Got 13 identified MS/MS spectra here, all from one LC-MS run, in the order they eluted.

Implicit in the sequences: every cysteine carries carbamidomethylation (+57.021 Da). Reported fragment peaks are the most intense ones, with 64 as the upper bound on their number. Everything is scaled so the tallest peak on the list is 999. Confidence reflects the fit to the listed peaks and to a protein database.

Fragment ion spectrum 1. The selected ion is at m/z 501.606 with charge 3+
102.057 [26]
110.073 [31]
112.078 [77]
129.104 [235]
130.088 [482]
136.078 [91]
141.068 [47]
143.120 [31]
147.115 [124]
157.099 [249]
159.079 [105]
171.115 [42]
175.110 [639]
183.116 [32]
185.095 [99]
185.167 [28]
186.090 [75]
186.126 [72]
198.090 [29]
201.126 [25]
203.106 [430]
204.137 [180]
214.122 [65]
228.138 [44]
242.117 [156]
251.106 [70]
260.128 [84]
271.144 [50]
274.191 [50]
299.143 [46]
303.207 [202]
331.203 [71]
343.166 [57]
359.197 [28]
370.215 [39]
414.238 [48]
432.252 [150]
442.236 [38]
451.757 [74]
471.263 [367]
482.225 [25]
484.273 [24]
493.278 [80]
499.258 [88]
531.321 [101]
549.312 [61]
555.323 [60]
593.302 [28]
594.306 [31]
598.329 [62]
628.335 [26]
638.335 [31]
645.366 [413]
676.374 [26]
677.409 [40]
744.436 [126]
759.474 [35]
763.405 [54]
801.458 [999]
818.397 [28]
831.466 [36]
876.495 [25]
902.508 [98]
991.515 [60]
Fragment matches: [(147.12, "y1"), (676.37, "y6"), (763.41, "y7"), (876.50, "y8"), (991.52, "y9"), (638.34, "y12++"), (228.14, "b2"), (129.10, "y1-H2O"), (130.09, "y1-NH3"), (594.31, "y11-NH3++")]
Possible identities:
* INANVDLSANKTDK (prob. 90%)
Modified residues: none | Intensity explained: 15%
Likely co-fragmented peptide: TTGVNVEVGK, 2+, precursor 502.28. Ions: b2 203.11, y2 204.14, b3 260.13, y3 303.21, b4 359.20, y4 432.25, y5 531.32, y6 645.37, y7 744.44, y8 801.46, y9 902.51

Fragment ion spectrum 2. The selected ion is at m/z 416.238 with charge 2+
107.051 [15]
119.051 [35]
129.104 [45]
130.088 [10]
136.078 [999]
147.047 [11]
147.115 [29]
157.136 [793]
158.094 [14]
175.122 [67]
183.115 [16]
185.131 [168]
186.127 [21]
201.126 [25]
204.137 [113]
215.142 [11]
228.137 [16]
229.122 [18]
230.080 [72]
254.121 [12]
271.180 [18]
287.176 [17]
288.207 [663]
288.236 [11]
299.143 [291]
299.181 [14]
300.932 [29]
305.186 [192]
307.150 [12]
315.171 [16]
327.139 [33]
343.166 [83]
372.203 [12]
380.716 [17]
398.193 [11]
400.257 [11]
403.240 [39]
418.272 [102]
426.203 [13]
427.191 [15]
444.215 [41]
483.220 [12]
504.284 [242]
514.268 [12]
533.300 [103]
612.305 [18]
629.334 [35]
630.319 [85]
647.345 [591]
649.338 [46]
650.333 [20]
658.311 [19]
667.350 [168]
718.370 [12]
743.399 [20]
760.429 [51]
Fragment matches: [(147.12, "y1"), (204.14, "y2"), (305.19, "y3"), (418.27, "y4"), (533.30, "y5"), (647.35, "y6"), (760.43, "y7"), (380.72, "y7++"), (185.13, "b2"), (129.10, "y1-H2O"), (130.09, "y1-NH3"), (186.13, "y2-H2O"), (287.18, "y3-H2O"), (400.26, "y4-H2O"), (201.13, "y4-NH3++"), (629.33, "y6-H2O"), (630.32, "y6-NH3"), (315.17, "y6-H2O++"), (743.40, "y7-NH3"), (372.20, "y7-NH3++"), (667.35, "b7-H2O"), (157.14, "a2"), (271.18, "a3"), (215.14, "int(LT)"), (228.14, "int(LN)"), (229.12, "int(DL)"), (230.08, "int(ND)"), (343.17, "int(LND)"), (444.22, "int(NDLT)")]
Possible identities:
* ALNDLTGK (prob. 99%)
Modified residues: none | Intensity explained: 52%

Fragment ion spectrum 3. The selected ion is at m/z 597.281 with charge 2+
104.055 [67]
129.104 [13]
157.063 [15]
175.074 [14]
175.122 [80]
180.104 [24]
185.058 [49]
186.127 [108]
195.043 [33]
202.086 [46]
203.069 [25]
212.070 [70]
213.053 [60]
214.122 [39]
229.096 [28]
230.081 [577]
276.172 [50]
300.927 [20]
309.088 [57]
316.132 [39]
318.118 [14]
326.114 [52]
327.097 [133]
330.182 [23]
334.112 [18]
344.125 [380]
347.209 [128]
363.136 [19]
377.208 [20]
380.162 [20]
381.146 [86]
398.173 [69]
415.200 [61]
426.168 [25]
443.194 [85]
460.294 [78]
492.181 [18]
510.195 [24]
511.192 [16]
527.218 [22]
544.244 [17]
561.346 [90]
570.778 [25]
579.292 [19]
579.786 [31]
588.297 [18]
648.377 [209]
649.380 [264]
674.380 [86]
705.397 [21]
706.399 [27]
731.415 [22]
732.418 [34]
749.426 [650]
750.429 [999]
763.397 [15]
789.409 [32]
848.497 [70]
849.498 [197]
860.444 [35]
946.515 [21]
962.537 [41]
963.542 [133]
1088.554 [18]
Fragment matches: [(377.21, "y3"), (674.38, "y6"), (789.41, "y7"), (860.44, "y8"), (203.07, "b2"), (334.11, "b3"), (129.10, "y1-H2O"), (185.06, "b2-H2O"), (175.07, "a2"), (104.06, "imm(M)")]
Possible identities:
* SDMADPSITEK (prob. 90%)
Modified residues: none | Intensity explained: 6%
Likely co-fragmented peptide: DNNVTSTIATR, 2+, precursor 596.31. Ions: y1 175.12, b2 230.08, y2 276.17, b3 344.13, y3 347.21, b4 443.19, y4 460.29, b5 544.24, y5 561.35, y6 648.38, y7 749.43, y8 848.50, y9 962.54

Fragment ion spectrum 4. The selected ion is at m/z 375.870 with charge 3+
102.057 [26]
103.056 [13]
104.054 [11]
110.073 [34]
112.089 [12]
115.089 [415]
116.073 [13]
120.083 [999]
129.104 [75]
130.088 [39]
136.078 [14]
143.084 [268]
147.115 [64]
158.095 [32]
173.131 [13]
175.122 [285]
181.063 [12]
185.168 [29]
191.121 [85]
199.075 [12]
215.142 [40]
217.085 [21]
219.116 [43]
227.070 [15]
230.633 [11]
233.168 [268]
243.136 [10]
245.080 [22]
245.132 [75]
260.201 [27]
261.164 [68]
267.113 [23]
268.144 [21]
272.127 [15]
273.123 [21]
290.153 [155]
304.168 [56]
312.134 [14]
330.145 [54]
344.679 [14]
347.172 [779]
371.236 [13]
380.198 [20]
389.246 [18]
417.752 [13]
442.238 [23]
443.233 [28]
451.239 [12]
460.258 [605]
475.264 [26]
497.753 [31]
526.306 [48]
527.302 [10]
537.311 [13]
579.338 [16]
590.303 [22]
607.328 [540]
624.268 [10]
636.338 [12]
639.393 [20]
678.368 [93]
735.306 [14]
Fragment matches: [(147.12, "y1"), (260.20, "y2"), (389.25, "y3"), (526.31, "y4"), (639.39, "y5"), (442.24, "y7++"), (243.14, "b2"), (129.10, "y1-H2O"), (130.09, "y1-NH3"), (371.24, "y3-H2O"), (497.75, "y8-H2O++"), (215.14, "a2"), (102.06, "imm(E)"), (110.07, "imm(H)")]
Possible identities:
* LEDEIHELK (prob. 90%)
Modified residues: none | Intensity explained: 8%

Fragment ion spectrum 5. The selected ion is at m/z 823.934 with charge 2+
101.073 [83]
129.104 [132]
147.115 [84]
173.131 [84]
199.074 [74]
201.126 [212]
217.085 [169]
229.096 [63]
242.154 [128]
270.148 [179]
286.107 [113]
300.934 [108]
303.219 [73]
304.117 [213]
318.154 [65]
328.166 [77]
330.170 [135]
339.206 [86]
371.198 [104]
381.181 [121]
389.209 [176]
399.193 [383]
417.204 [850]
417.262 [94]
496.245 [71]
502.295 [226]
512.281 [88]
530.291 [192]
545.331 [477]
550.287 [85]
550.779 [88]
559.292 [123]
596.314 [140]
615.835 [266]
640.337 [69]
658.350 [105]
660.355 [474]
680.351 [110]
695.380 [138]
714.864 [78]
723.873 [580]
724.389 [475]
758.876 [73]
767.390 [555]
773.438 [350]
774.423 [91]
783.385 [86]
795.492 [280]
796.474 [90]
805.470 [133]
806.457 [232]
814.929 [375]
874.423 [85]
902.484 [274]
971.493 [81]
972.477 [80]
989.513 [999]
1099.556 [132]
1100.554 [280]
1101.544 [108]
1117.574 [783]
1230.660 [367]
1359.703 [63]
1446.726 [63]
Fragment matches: [(147.12, "y1"), (303.22, "y2"), (417.26, "y3"), (660.36, "y5"), (773.44, "y6"), (902.48, "y7"), (989.51, "y8"), (1117.57, "y9"), (559.29, "y9++"), (1230.66, "y10"), (615.84, "y10++"), (1359.70, "y11"), (680.35, "y11++"), (1446.73, "y12"), (723.87, "y12++"), (767.39, "y13++"), (201.13, "b2"), (417.20, "b4"), (530.29, "b5"), (658.35, "b6"), (874.42, "b8"), (129.10, "y1-H2O"), (1099.56, "y9-H2O"), (1100.55, "y9-NH3"), (550.29, "y9-H2O++"), (550.78, "y9-NH3++"), (714.86, "y12-H2O++"), (758.88, "y13-NH3++"), (270.15, "b3-H2O"), (399.19, "b4-H2O"), (512.28, "b5-H2O"), (640.34, "b6-H2O"), (173.13, "a2"), (389.21, "a4"), (502.30, "a5"), (814.93, "prec-H2O++"), (199.07, "int(SE-H2O)"), (217.09, "int(SE)"), (242.15, "int(IQ)"), (286.11, "int(SSE-H2O)"), (304.12, "int(SSE)"), (330.17, "int(SEI)"), (371.20, "int(EIQ)"), (101.07, "imm(Q)")]
Possible identities:
* ISSEIQSEIDQNRK (prob. 99%)
Modified residues: none | Intensity explained: 77%

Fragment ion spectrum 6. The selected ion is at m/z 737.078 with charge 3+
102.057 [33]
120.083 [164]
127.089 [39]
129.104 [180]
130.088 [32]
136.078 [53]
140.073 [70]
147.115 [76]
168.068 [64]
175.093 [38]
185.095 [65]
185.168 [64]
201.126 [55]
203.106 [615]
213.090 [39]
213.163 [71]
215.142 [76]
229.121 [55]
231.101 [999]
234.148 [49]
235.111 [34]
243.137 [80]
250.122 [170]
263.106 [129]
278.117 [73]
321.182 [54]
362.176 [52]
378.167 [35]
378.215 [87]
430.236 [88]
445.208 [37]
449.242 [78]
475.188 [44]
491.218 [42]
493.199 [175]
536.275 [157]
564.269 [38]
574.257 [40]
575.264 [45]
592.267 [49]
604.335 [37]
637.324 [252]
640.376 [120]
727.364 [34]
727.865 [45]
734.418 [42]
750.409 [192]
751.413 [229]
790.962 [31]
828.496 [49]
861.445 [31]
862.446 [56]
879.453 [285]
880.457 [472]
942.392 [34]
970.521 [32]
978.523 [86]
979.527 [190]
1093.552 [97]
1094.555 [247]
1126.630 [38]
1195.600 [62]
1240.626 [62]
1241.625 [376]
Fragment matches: [(147.12, "y1"), (430.24, "y4"), (640.38, "y6"), (1126.63, "y11"), (734.42, "y14++"), (790.96, "y15++"), (243.14, "b2"), (970.52, "b8"), (129.10, "y1-H2O"), (130.09, "y1-NH3"), (215.14, "a2"), (102.06, "imm(E)")]
Possible identities:
* LEEEKIVEIGSDVKPLPGEK (prob. 90%)
Modified residues: none | Intensity explained: 11%
Likely co-fragmented peptide: TEFDVELTSAGSSK, 2+, precursor 735.86. Ions: b2 231.10, y2 234.15, y3 321.18, y5 449.24, b4 493.20, y6 536.28, b5 592.27, y7 637.32, y8 750.41, y9 879.45, y10 978.52, y11 1093.55, y12 1240.63

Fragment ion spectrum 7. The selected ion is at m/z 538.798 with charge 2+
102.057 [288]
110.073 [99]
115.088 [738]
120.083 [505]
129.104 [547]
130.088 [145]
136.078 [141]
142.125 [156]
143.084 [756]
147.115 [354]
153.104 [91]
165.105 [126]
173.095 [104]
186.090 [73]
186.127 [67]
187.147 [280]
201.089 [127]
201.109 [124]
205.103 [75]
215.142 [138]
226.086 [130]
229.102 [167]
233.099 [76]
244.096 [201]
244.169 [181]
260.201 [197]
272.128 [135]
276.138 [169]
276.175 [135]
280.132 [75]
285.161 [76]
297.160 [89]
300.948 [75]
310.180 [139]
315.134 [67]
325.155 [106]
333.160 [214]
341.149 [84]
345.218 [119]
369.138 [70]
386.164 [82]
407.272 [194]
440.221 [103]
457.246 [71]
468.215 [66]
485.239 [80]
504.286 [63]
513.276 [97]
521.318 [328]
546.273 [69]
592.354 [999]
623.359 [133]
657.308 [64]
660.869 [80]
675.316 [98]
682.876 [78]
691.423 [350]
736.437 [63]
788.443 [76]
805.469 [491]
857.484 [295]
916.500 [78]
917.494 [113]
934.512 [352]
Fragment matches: [(147.12, "y1"), (260.20, "y2"), (407.27, "y3"), (521.32, "y4"), (592.35, "y5"), (691.42, "y6"), (805.47, "y7"), (934.51, "y8"), (143.08, "b2"), (272.13, "b3"), (485.24, "b5"), (129.10, "y1-H2O"), (130.09, "y1-NH3"), (504.29, "y4-NH3"), (788.44, "y7-NH3"), (916.50, "y8-H2O"), (917.49, "y8-NH3"), (468.22, "b5-NH3"), (115.09, "a2"), (457.25, "a5"), (173.10, "int(AE-CO)"), (186.09, "int(AN)"), (201.09, "int(AE)"), (226.09, "int(EN-H2O)"), (244.10, "int(EN)"), (285.16, "int(NVA)"), (315.13, "int(AEN)"), (333.16, "int(ANF)"), (102.06, "imm(E)"), (120.08, "imm(F)")]
Possible identities:
* AAENVANFLK (prob. 99%)
Modified residues: none | Intensity explained: 67%
Likely co-fragmented peptide: FQVGNELTMFKPGETKPTK, 4+, precursor 538.79. Ions: b2 276.14, y3 345.22, b5 546.27, b6 675.32, y8 857.48

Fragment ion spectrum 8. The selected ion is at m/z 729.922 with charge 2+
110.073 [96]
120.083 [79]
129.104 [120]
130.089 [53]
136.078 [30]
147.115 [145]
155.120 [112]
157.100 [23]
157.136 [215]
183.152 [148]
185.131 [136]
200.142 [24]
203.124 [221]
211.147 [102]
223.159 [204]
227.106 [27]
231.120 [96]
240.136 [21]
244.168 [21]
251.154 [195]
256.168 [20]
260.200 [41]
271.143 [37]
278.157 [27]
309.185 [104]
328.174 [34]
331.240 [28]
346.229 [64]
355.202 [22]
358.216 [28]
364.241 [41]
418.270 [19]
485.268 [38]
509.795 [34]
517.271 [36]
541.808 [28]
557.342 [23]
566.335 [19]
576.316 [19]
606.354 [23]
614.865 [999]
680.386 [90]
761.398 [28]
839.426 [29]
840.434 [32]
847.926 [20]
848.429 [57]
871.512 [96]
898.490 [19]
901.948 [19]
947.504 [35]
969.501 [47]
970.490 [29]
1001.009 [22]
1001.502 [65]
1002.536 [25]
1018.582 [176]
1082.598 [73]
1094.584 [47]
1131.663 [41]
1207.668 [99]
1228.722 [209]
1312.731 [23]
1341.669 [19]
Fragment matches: [(147.12, "y1"), (260.20, "y2"), (331.24, "y3"), (557.34, "y5"), (871.51, "y8"), (1018.58, "y9"), (509.80, "y9++"), (1131.66, "y10"), (566.34, "y10++"), (1228.72, "y11"), (614.87, "y11++"), (680.39, "y12++"), (231.12, "b2"), (328.17, "b3"), (1312.73, "b12"), (129.10, "y1-H2O"), (130.09, "y1-NH3"), (606.35, "y11-NH3++"), (203.12, "a2"), (157.14, "int(AI-CO)"), (183.15, "int(PI-CO)"), (185.13, "int(AI)"), (211.15, "int(PI)"), (227.11, "int(PE)"), (358.22, "int(PIF)"), (120.08, "imm(F)")]
Possible identities:
* VMPIFGTRPEAIK (prob. 99%)
Modified residues: none | Intensity explained: 63%

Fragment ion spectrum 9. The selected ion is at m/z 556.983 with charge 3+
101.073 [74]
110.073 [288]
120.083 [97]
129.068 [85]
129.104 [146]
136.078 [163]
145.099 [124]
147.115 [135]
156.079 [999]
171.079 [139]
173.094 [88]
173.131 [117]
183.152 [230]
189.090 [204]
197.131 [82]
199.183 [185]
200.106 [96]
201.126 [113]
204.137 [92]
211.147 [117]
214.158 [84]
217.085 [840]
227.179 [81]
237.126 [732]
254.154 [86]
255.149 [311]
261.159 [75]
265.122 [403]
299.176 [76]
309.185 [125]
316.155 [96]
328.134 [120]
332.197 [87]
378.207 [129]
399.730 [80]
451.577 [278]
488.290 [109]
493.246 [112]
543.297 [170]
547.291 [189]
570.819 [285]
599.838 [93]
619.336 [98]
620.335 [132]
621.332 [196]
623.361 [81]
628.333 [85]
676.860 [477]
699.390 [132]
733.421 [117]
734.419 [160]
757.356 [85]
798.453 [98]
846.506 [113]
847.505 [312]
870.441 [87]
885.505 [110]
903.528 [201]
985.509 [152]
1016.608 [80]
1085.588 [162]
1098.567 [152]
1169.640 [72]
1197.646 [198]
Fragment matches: [(623.36, "y5"), (1085.59, "y9"), (543.30, "y9++"), (599.84, "y10++"), (699.39, "y12++"), (173.09, "b2"), (254.15, "b3-H2O"), (145.10, "a2"), (101.07, "imm(Q)"), (110.07, "imm(H)"), (136.08, "imm(Y)")]
Possible identities:
* ATVAQLPDHIVVSYR (prob. 90%)
Modified residues: none | Intensity explained: 13%

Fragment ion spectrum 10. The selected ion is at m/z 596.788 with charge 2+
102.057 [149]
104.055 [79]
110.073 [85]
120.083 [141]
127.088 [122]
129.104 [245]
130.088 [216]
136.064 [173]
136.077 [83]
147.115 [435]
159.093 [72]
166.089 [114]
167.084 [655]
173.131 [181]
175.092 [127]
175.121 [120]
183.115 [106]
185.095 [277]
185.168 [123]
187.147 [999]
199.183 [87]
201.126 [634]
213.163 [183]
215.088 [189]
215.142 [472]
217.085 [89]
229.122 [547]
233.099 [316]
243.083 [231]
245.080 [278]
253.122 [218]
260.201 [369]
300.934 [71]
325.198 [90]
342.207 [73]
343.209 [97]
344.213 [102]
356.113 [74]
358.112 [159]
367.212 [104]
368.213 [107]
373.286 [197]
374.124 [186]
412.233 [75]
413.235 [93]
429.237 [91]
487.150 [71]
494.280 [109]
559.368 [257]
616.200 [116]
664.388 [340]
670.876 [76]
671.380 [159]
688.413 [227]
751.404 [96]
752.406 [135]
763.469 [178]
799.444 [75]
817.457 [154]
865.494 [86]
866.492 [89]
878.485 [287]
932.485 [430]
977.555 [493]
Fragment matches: [(147.12, "y1"), (260.20, "y2"), (373.29, "y3"), (559.37, "y4"), (688.41, "y5"), (817.46, "y6"), (932.49, "y7"), (129.10, "y1-H2O"), (130.09, "y1-NH3"), (671.38, "y5-NH3"), (799.44, "y6-H2O"), (243.08, "b2-H2O"), (358.11, "b3-H2O"), (616.20, "b5-H2O"), (102.06, "a1"), (233.10, "a2"), (356.11, "int(DEE-H2O)"), (374.12, "int(DEE)"), (104.06, "imm(M)"), (159.09, "imm(W)")]
Possible identities:
* EMDEEWLLK (prob. 99%)
Modified residues: none | Intensity explained: 32%

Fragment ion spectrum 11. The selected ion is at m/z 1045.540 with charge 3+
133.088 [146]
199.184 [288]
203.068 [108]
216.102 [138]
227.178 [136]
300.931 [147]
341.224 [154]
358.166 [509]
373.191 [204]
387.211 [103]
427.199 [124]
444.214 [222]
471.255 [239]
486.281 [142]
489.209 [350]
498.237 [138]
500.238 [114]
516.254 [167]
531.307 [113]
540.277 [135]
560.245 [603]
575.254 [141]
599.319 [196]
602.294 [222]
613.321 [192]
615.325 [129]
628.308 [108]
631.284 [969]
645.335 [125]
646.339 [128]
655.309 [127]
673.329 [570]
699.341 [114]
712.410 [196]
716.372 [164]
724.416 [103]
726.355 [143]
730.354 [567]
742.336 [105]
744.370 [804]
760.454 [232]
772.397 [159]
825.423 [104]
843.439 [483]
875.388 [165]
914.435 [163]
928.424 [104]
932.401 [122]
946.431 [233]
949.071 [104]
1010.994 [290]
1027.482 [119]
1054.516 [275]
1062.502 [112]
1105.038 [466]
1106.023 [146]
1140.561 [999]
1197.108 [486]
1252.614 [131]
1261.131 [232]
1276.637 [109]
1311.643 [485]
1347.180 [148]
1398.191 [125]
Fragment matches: [(531.31, "y4"), (646.34, "y5"), (1010.99, "y18++"), (1054.52, "y19++"), (1105.04, "y20++"), (1140.56, "y21++"), (1197.11, "y22++"), (1261.13, "y23++"), (1311.64, "y24++"), (1347.18, "y25++"), (227.18, "b2"), (341.22, "b3"), (1252.61, "y23-NH3++"), (724.42, "b7-H2O"), (199.18, "a2")]
Possible identities:
* LINTATQIATSGFANEETVEALVDDAERR (prob. 90%)
Modified residues: none | Intensity explained: 29%

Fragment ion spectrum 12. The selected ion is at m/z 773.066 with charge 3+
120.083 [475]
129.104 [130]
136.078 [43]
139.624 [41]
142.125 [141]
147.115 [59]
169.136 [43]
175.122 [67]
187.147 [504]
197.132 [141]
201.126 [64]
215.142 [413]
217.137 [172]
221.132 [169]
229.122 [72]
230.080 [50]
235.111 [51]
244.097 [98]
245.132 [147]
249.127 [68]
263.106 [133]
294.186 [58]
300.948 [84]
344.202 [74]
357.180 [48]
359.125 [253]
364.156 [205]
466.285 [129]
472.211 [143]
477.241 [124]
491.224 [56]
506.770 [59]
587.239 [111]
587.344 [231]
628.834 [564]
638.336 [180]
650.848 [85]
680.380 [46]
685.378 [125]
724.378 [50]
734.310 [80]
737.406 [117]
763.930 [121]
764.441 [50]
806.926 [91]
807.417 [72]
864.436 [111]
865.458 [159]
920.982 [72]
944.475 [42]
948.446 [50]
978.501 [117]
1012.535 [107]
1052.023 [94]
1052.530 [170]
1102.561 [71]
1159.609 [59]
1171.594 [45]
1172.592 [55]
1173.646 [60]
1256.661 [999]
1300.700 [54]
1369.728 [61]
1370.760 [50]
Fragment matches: [(175.12, "y1"), (466.29, "y3"), (638.34, "y5"), (737.41, "y6"), (865.46, "y7"), (1012.54, "y8"), (506.77, "y8++"), (1159.61, "y9"), (1256.66, "y10"), (628.83, "y10++"), (685.38, "y11++"), (806.93, "y13++"), (864.44, "y14++"), (920.98, "y15++"), (978.50, "y16++"), (1052.02, "y17++"), (1102.56, "y18++"), (215.14, "b2"), (477.24, "b4"), (948.45, "b8"), (197.13, "b2-H2O"), (344.20, "b3-H2O"), (187.15, "a2"), (201.13, "int(DL-CO)"), (217.14, "int(PF-CO)"), (221.13, "int(TF-CO)"), (229.12, "int(DL)"), (230.08, "int(DN)"), (235.11, "int(FD-CO)"), (244.10, "int(NE)"), (245.13, "int(PF)"), (249.13, "int(TF)"), (263.11, "int(FD)"), (357.18, "int(NEI)"), (359.13, "int(DNE)"), (364.16, "int(TFD)"), (472.21, "int(LDNE)"), (491.22, "int(FDLD)"), (120.08, "imm(F)"), (136.08, "imm(Y)"), (1052.53, "y17++ isotope")]
Possible identities:
* ITFDLDNEIPFFQVGDKYR (prob. 99%)
Modified residues: none | Intensity explained: 79%

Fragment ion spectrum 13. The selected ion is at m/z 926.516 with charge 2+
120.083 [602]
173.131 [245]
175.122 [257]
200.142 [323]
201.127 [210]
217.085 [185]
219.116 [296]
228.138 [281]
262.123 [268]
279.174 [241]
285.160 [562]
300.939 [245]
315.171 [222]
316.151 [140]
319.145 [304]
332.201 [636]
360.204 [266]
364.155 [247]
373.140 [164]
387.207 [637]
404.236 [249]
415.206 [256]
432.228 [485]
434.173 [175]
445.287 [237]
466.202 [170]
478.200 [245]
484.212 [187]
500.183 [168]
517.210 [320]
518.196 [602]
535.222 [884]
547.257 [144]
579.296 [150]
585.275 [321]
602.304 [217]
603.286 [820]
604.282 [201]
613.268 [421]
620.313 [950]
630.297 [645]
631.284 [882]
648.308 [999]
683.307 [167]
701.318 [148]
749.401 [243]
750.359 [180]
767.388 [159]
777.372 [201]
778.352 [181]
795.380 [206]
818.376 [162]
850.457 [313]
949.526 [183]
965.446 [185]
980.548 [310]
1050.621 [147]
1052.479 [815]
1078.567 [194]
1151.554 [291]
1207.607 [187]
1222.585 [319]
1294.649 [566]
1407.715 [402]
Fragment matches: [(175.12, "y1"), (579.30, "y4"), (749.40, "y6"), (850.46, "y7"), (949.53, "y8"), (1078.57, "y9"), (1207.61, "y10"), (1294.65, "y11"), (1407.72, "y12"), (219.12, "b2"), (332.20, "b3"), (445.29, "b4"), (120.08, "imm(F)")]
Possible identities:
* FALLLSEEVTGLQFER (prob. 90%)
Modified residues: none | Intensity explained: 20%
Likely co-fragmented peptide: SLDEGQAVSFDVEDGQR, 2+, precursor 926.44. Ions: b2 201.13, y3 360.20, b7 701.32, y7 818.38, y8 965.45, y9 1052.48, y10 1151.55, y11 1222.59

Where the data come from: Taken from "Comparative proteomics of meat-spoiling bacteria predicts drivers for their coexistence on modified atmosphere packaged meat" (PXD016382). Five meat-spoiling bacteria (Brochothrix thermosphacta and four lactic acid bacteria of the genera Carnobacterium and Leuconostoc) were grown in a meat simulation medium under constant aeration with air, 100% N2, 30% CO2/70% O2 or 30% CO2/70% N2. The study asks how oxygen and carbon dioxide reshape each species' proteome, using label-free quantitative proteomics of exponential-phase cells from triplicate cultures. Sample conditions: material: bacterial cells; medium: meat simulation medium; time: exponential growth phase. Protein digestion was performed with trypsin. The fragmentation method was HCD, and the measurements were made on Q Exactive HF-X.